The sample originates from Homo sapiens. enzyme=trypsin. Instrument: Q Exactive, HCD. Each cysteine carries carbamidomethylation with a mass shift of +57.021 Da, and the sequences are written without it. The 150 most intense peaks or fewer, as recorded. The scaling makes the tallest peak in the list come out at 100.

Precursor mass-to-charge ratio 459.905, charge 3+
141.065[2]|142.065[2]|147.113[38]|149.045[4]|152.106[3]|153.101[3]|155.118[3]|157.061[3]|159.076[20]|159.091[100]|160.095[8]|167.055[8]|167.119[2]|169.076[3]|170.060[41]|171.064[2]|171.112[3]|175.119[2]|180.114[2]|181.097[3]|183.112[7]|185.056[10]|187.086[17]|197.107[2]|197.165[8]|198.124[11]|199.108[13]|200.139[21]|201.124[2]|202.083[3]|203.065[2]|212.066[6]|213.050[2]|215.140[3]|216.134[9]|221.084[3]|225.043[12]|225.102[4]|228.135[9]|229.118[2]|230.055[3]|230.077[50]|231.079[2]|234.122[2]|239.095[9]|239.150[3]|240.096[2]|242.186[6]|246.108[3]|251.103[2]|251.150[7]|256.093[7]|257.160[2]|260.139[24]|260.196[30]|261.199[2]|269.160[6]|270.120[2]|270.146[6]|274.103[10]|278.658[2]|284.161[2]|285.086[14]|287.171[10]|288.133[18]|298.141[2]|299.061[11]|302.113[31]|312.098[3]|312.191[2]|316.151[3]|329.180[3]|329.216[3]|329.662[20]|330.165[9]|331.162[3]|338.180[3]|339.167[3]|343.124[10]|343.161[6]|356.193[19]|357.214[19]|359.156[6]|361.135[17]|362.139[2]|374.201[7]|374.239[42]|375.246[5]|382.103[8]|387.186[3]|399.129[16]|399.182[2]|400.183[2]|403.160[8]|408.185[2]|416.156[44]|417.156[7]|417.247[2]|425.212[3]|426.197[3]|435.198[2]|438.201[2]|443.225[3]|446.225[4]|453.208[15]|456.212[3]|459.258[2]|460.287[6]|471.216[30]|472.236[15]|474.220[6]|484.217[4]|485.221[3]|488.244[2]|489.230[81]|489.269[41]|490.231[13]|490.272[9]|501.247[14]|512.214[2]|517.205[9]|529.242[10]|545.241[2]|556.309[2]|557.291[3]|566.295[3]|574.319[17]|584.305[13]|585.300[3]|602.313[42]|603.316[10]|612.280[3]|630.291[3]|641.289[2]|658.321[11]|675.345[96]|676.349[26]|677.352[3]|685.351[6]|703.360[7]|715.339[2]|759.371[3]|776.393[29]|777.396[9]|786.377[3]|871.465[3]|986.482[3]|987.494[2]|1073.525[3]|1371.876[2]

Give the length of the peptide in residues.
Length: 12 residues.

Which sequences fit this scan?
KSASDLTWDNLK (firm, 99%)

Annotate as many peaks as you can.
immonium W (159.091); y5 (675.345); b5 (489.230); internal DN (230.077); internal WDN (416.156); y3 (374.239); b6 (602.313); y4 (489.269); y1 (147.113); internal WD (302.113); y2 (260.196); b5-H2O (471.216); y6 (776.393); y5 isotope (676.349); internal TW-CO (260.139); internal NL-CO (200.139); y5-NH3^2+ (329.662); internal SA (159.076); y3-NH3 (357.214); b4-H2O (356.193); internal TW (288.133); a6 (574.319); internal SASD (361.135); y4-NH3 (472.236); b6-H2O (584.305); b2-NH3 (199.108); b5 isotope (490.231); y5-NH3 (658.321); b2-H2O (198.124); b6 isotope (603.316); b3 (287.171); internal ASD (274.103); internal WDNL (529.242); internal SD-H2O (185.056); y4 isotope (490.272); internal NL (228.135); internal DLT (330.165); y6 isotope (777.396); internal TWDN (517.205); b2 (216.134); immonium W isotope (160.095); internal TWD (403.160); internal WDN isotope (417.156); internal ASD-H2O (256.093); b7 (703.360); b4 (374.201); b7-H2O (685.351); y2-H2O (242.186); internal DNL (343.161); b3-H2O (269.160); b3-NH3 (270.146); y3 isotope (375.246); internal DN-CO (202.083); internal SAS (246.108); y9-H2O (1073.525); internal ASDL (387.186); y5 2nd isotope (677.352); internal SDL (316.151); y6-NH3 (759.371); y7-H2O (871.465); internal LT (215.140); internal DL-CO (201.124); internal DL (229.118); internal SA-H2O (141.065); internal SD (203.065); y2 isotope (261.199); internal DN isotope (231.079); internal SDL-H2O (298.141); internal SASD isotope (362.139)

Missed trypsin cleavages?
Yes, 1: after K1.

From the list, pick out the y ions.
y1, y2, y3, y4, y5 and y6.